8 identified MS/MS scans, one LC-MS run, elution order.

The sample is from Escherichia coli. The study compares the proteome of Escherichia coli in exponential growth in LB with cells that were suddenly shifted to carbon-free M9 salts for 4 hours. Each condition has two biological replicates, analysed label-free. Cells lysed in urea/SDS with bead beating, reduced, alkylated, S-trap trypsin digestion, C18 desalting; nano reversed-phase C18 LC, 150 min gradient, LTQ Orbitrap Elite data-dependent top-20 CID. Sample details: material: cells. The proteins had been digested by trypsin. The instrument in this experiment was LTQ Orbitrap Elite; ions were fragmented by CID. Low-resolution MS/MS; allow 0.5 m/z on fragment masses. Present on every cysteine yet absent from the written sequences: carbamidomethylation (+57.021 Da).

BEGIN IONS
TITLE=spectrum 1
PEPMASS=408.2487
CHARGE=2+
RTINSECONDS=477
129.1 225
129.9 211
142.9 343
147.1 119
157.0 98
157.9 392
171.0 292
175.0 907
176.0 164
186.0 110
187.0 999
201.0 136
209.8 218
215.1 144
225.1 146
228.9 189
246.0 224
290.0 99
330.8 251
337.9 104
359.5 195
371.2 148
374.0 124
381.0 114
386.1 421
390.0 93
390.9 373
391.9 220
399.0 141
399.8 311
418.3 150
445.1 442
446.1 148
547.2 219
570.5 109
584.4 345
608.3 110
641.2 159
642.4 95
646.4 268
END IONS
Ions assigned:
y1: 175.0
y2: 246.0
y3: 374.0
y4: 445.1
b2: 215.1
b3: 371.2
b6: 641.2
y1-H2O: 157.0
a2: 187.0
parent-H2O++: 399.0
y4 isotope: 446.1
ID: TLRAQAR (secure, 99%)

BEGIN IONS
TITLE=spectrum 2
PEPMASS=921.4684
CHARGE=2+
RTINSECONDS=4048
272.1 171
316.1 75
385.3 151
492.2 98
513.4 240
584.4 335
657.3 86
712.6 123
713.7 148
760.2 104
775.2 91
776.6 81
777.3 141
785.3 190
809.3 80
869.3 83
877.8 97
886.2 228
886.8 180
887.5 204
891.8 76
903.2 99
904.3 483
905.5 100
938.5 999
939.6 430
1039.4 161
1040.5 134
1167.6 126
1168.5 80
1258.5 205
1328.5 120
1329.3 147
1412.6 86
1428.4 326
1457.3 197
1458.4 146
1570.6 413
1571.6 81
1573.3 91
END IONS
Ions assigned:
y2: 272.1
y3: 385.3
y4: 513.4
y6: 712.6
y8: 938.5
y9: 1039.4
y10: 1167.6
y12: 1428.4
y15++: 877.8
b8: 904.3
b11: 1258.5
b12: 1329.3
b14: 1570.6
b6-H2O: 657.3
b7-H2O: 785.3
b8-H2O: 886.2
a7: 775.2
y5 or y10++: 584.4
b8 isotope: 905.5
y8 isotope: 939.6
y9 isotope: 1040.5
y10 isotope: 1168.5
b14 isotope: 1571.6
ID: SVQVTCQTPEQAQLPR (secure, 99%)

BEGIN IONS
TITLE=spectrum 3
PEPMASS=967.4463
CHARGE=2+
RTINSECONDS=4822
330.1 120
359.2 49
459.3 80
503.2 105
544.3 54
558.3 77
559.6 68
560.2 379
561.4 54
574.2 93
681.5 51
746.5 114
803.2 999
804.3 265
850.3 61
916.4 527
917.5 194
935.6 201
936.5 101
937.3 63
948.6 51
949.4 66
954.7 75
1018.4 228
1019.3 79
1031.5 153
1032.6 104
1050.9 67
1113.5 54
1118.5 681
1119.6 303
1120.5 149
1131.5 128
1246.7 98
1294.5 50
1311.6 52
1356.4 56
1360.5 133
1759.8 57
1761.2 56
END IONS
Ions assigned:
y4: 503.2
y5: 560.2
y6: 746.5
y8: 916.4
y9: 1031.5
y10: 1118.5
y11: 1246.7
y12: 1360.5
b3: 330.1
b4: 459.3
b5: 574.2
b9: 1018.4
b10: 1131.5
b16: 1759.8
b10-H2O: 1113.5
b12-H2O: 1356.4
y7 or y14++: 803.2
y5 isotope: 561.4
y8 isotope: 917.5
b9 isotope: 1019.3
y9 isotope: 1032.6
y10 isotope: 1119.6
ID: (-17.03)-QAM(+15.99)EDNKSDIGWGSQIR (secure, 99%)

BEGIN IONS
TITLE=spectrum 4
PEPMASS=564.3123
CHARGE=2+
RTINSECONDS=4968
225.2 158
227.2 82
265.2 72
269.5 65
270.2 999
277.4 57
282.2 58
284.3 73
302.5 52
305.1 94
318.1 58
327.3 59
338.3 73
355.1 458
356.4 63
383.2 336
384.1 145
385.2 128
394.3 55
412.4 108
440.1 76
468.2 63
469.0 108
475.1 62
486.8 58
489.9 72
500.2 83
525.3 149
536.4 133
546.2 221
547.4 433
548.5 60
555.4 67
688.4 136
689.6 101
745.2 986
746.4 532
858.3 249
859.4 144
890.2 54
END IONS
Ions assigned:
y3: 305.1
y4: 468.2
y5: 525.3
y6: 688.4
y7: 745.2
y8: 858.3
b3: 270.2
b4: 383.2
b5: 440.1
parent-H2O++: 555.4
y7 isotope: 746.4
y8 isotope: 859.4
ID: VGLIGYGYASK (secure, 99%)

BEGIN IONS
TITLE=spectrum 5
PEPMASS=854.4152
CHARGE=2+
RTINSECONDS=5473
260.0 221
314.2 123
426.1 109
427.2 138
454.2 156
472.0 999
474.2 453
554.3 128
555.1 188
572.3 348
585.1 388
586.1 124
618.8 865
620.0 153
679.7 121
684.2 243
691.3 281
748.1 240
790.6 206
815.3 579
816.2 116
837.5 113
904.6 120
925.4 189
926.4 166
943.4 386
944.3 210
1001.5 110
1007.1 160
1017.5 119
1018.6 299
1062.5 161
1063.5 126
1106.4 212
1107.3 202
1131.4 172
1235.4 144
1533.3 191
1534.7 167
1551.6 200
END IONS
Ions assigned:
y4: 572.3
y9++: 618.8
b5: 472.0
b6: 585.1
b7: 748.1
b9: 1007.1
b13: 1533.3
y2-NH3: 314.2
y3-H2O: 426.1
y3-NH3: 427.2
y4-H2O: 554.3
y4-NH3: 555.1
y5-NH3: 684.2
y6-NH3: 815.3
y7-NH3: 943.4
y8-NH3: 1106.4
b5-H2O: 454.2
b6 isotope: 586.1
y6-NH3 isotope: 816.2
y7-NH3 isotope: 944.3
ID: (-17.03)-QTSGDLYQMEQIRR (probable, 90%)

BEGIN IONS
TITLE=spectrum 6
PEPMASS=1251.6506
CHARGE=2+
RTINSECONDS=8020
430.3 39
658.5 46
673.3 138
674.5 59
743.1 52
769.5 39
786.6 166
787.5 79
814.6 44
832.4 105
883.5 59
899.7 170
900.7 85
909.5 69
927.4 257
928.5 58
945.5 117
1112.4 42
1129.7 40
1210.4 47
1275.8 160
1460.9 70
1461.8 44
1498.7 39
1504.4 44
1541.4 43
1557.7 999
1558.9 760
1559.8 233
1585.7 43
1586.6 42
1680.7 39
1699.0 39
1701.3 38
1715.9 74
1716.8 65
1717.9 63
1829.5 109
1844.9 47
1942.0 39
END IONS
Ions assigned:
y4: 430.3
y6: 673.3
y7: 786.6
y8: 899.7
y11: 1275.8
y13: 1460.9
y14: 1557.7
y16: 1715.9
y17: 1844.9
b7: 658.5
b10: 945.5
b10-H2O: 927.4
b13-NH3: 1210.4
b16-H2O: 1585.7
y6 isotope: 674.5
y8 isotope: 900.7
b10-H2O isotope: 928.5
y13 isotope: 1461.8
y14 isotope: 1558.9
ID: GSVAIDDEGTPGQYNVLIENGILK (secure, 99%)

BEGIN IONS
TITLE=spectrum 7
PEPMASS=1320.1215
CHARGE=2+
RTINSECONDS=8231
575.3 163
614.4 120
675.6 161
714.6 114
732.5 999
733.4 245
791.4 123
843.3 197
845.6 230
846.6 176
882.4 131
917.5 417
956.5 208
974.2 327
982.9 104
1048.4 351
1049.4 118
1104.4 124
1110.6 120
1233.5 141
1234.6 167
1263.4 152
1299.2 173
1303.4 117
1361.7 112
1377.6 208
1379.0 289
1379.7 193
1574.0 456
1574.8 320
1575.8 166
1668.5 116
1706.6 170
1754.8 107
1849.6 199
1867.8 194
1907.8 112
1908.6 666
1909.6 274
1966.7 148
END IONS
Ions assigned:
y6: 675.6
y7: 732.5
y8: 845.6
y13: 1377.6
y15: 1574.0
b6: 791.4
b17: 1907.8
y9-NH3: 956.5
b5-NH3: 614.4
b8-H2O: 917.5
b9-H2O: 1048.4
a11: 1234.6
y7 isotope: 733.4
y15 isotope: 1574.8
ID: (-17.03)-QYCPVCGSMPVSSMVQIGTTQGLR (probable, 90%)

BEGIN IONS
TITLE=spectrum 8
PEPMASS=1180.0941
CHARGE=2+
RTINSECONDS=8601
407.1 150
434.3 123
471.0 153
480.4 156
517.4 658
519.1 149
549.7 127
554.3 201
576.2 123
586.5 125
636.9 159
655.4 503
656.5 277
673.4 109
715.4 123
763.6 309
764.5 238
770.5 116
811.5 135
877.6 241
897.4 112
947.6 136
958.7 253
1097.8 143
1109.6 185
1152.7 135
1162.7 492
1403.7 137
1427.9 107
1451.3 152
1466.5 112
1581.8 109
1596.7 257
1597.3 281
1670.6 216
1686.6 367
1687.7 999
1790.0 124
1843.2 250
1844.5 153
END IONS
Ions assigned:
y5: 517.4
y7: 763.6
y9: 947.6
y15: 1686.6
b4: 471.0
b6: 673.4
b7: 770.5
b14: 1596.7
b5-H2O: 554.3
b6-H2O: 655.4
b6-H2O isotope: 656.5
ID: (-17.03)-QVLFTTPYYDNSALFVGQQGK (probable, 90%)